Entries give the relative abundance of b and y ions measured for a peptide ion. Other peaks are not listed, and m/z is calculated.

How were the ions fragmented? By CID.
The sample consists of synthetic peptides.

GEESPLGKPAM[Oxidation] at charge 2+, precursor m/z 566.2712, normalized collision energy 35
[
  187.07|21% "b2"
  316.11|16% "b3"
  334.14|26% "y3"
  365.20|11% "y7²⁺"
  403.15|53% "b4"
  408.72|16% "y8²⁺"
  448.23|5% "b9²⁺"
  462.24|11% "y4"
  473.24|42% "y9²⁺"
  483.75|11% "b10²⁺"
  519.26|42% "y5"
  613.28|21% "b6"
  632.34|5% "y6"
  729.40|100% "y7"
  798.40|32% "b8"
  816.43|26% "y8"
  895.45|5% "b9"
  966.49|5% "b10"
]

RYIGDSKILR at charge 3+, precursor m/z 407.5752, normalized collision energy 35
[
  175.12|3% "y1"
  265.19|3% "y4²⁺"
  288.20|8% "y2"
  308.71|100% "y5²⁺"
  401.29|45% "y3"
  433.26|2% "b3"
  467.26|2% "b8²⁺"
  490.28|2% "b4"
  529.38|2% "y4"
  532.81|1% "y9²⁺"
  605.30|52% "b5"
  692.34|3% "b6"
]

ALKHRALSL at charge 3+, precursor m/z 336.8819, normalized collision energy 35
[
  132.10|12% "y1"
  157.12|7% "b3²⁺"
  185.13|3% "b2"
  219.13|9% "y2"
  225.64|1% "b4²⁺"
  280.18|4% "y5²⁺"
  303.70|2% "b5²⁺"
  313.22|2% "b3"
  348.71|2% "y6²⁺"
  395.76|22% "b7²⁺"
  403.26|2% "y4"
  412.76|29% "y7²⁺"
  439.27|100% "b8²⁺"
  469.30|6% "y8²⁺"
]

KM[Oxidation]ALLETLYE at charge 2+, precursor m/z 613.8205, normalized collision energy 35
[
  276.14|3% "b2"
  311.12|67% "y2"
  347.17|2% "b3"
  402.22|2% "b7²⁺"
  424.21|6% "y3"
  458.76|14% "b8²⁺"
  460.26|17% "b4"
  525.26|16% "y4"
  540.29|57% "b9²⁺"
  573.34|23% "b5"
  654.30|15% "y5"
  702.39|23% "b6"
  767.38|11% "y6"
  803.43|13% "b7"
  880.47|1% "y7"
  916.52|100% "b8"
  951.50|7% "y8"
  1079.58|27% "b9"
]

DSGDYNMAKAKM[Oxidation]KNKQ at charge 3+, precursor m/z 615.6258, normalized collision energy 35
[
  203.07|4% "b2"
  260.09|1% "b3"
  332.68|1% "y5²⁺"
  375.11|5% "b4"
  389.21|1% "y3"
  432.24|2% "y7²⁺"
  491.70|8% "b9²⁺"
  496.29|3% "y8²⁺"
  517.31|2% "y4"
  527.22|5% "b10²⁺"
  531.81|4% "y9²⁺"
  538.18|2% "b5"
  591.27|1% "b11²⁺"
  597.33|8% "y10²⁺"
  654.35|21% "y11²⁺"
  664.34|5% "y5"
  728.83|4% "b13²⁺"
  735.88|52% "y12²⁺"
  783.26|1% "b7"
  785.85|3% "b14²⁺"
  792.44|4% "y6"
  793.39|20% "y13²⁺"
  821.91|100% "y14²⁺"
  849.90|24% "b15²⁺"
  863.48|1% "y7"
  865.42|3% "y15²⁺"
]